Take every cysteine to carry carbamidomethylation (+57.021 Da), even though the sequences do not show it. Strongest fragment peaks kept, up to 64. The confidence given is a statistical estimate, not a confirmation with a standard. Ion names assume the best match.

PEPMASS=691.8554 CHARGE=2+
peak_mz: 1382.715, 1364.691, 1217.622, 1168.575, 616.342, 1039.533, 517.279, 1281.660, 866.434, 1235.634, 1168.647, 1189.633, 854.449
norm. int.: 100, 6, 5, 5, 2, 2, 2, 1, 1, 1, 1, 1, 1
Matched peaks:
y3 517.279
y4 616.342
y6 854.449
b8 866.434
y8 1039.533
y9 1168.575
a10 1189.633
b10 1217.622
y10 1281.660
Rank 1: TLEANTHVK[hydroxyisobutyryl]HF
Estimated confidence: fairly high, 90%
Chemical formula: C62H95N17O19
Precursor mass error: -2.0 ppm
Matched intensity: 16%
Cleavages seen: 7 of 10
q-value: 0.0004
Precursor neutral mass: 1381.696 Da

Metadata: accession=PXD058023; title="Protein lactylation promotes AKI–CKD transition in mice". The sample material stems from Mus musculus. Sample conditions: material: kidney. The proteins underwent trypsin digestion. Instrument of acquisition: timsTOF Pro. Processing: isotope clusters collapsed and converted to charge 1; other peaks left as measured.